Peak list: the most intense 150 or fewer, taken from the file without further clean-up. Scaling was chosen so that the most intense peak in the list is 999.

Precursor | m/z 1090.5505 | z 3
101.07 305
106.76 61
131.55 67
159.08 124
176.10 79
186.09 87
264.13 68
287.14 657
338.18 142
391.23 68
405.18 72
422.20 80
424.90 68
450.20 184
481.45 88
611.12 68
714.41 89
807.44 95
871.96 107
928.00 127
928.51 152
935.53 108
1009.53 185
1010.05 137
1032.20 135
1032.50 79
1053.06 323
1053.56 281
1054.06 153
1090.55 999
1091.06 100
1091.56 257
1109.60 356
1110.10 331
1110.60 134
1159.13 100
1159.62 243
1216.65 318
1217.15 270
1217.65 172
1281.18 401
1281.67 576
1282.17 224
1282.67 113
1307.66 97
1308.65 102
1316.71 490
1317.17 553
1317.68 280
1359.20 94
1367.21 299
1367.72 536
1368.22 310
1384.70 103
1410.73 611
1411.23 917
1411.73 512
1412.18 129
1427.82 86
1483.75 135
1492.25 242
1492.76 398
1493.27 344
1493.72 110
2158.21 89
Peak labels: 338.18 y2+ +YR, 807.44 y6+, 935.53 y7+ +K, 1427.82 y11+, 714.41 y11++, 928.00 y15++, 1009.53 y16++ +Y, 1053.06 y17++ +S, 1109.60 y18++ +L, 1159.13 y19++ +V, 1216.65 y20++ +D, 1281.18 y21++ +E, 1316.71 y22++ +A, 1367.21 y23++ +T, 1410.73 y24++ +S, 1492.25 y25++ +Y, 159.08 b2+ +TG, 287.14 b3+ +Q, 450.20 b4+ +Y, 1307.66 y22-H2O++, 1483.75 y25-NH3++, 422.20 a4+, 1090.55 precursor+++, 186.09 int GQ, 101.07 Imm-Q, 1053.56 y17++ iso1, 1054.06 y17++ iso2, 1110.10 y18++ iso1, 1110.60 y18++ iso2, 1159.62 y19++ iso1, 1217.15 y20++ iso1, 1217.65 y20++ iso2, 1281.67 y21++ iso1, 1282.17 y21++ iso2, 1282.67 y21++ iso3, 1367.72 y23++ iso1, 1368.22 y23++ iso2, 1411.23 y24++ iso1, 1411.73 y24++ iso2, 1492.76 y25++ iso1, 1493.27 y25++ iso2
Interpretation: TGQYSTAEDVLSYLAQDHEIIKNILEYR
Confidence: high
Could also be: none in contention
Chemical formula: C145H225N37O49; Calculated monoisotopic mass: 3268.6252 Da; Matched intensity: 80%; Backbone bonds with an ion: 16 of 27; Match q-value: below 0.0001; Organism: Cellulophaga lytica

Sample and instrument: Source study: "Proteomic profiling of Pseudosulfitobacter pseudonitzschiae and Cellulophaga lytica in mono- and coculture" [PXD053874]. The study's record names Cellulophaga lytica and Pseudosulfitobacter pseudonitzschiae. Conditions of this sample: material: cells from agar colonies; medium: RMAR agar (1.2% agar). Digestion enzyme: trypsin. Instrument = Orbitrap Exploris 480; fragmentation = HCD.